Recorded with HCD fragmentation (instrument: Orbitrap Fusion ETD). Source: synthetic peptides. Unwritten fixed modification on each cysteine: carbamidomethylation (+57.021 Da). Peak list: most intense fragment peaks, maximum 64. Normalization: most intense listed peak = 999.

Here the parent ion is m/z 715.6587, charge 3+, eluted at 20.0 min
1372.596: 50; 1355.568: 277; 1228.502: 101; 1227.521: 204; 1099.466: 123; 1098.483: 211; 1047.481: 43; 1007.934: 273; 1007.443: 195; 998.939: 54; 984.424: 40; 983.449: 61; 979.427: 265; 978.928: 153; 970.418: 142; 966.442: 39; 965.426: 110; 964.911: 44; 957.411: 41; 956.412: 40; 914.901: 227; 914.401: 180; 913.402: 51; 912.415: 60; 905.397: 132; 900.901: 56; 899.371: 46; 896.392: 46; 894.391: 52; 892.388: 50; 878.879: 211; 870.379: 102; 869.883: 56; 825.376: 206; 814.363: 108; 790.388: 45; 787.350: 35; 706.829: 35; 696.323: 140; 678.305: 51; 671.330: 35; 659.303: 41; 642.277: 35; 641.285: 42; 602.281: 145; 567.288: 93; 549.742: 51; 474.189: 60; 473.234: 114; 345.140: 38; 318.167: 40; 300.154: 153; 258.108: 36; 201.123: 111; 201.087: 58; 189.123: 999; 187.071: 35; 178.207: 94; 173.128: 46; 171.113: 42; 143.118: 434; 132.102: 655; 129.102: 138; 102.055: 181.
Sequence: LSTQHEESADEQKGSEAEGL
How sure: firm
Mods: none; Calculated mass: 2143.9505 Da; Share of listed intensity explained: 77%; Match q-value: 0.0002; Neutral mass: 2143.954 Da; Specificity: one end was not made by the enzyme
Ions assigned:
1372.596: 50 "none"; 1355.568: 277 "b12"; 1228.502: 101 "none"; 1227.521: 204 "b11"; 1099.466: 123 "none"; 1098.483: 211 "b10"; 1047.481: 43 "y10"; 1007.934: 273 "y19-17^2"; 1007.443: 195 "b19^2"; 998.939: 54 "b19-17^2"; 984.424: 40 "none"; 983.449: 61 "b9"; 979.427: 265 "b18^2 isotope"; 978.928: 153 "b18^2"; 970.418: 142 "b18-17^2"; 966.442: 39 "b9-17"; 965.426: 110 "b9-18"; 964.911: 44 "none"; 957.411: 41 "none"; 956.412: 40 "none"; 914.901: 227 "b17^2 isotope"; 914.401: 180 "b17^2"; 913.402: 51 "y17-18^2"; 912.415: 60 "b8"; 905.397: 132 "b17-18^2"; 900.901: 56 "none"; 899.371: 46 "none"; 896.392: 46 "none"; 894.391: 52 "b8-18"; 892.388: 50 "none"; 878.879: 211 "b16^2"; 870.379: 102 "b16-17^2"; 869.883: 56 "b16-18^2"; 825.376: 206 "b7"; 814.363: 108 "b15^2"; 790.388: 45 "y8"; 787.350: 35 "none"; 706.829: 35 "none"; 696.323: 140 "b6"; 678.305: 51 "b12^2"; 671.330: 35 "none"; 659.303: 41 "none"; 642.277: 35 "none"; 641.285: 42 "none"; 602.281: 145 "none"; 567.288: 93 "b5"; 549.742: 51 "b10^2"; 474.189: 60 "none"; 473.234: 114 "none"; 345.140: 38 "internal-GSEA"; 318.167: 40 "y3"; 300.154: 153 "y3-18"; 258.108: 36 "internal-EQ"; 201.123: 111 "b2"; 201.087: 58 "internal-EA"; 189.123: 999 "y2"; 187.071: 35 "internal-AD"; 178.207: 94 "none"; 173.128: 46 "a2"; 171.113: 42 "y2-18"; 143.118: 434 "none"; 132.102: 655 "y1"; 129.102: 138 "none"; 102.055: 181 "immonium E".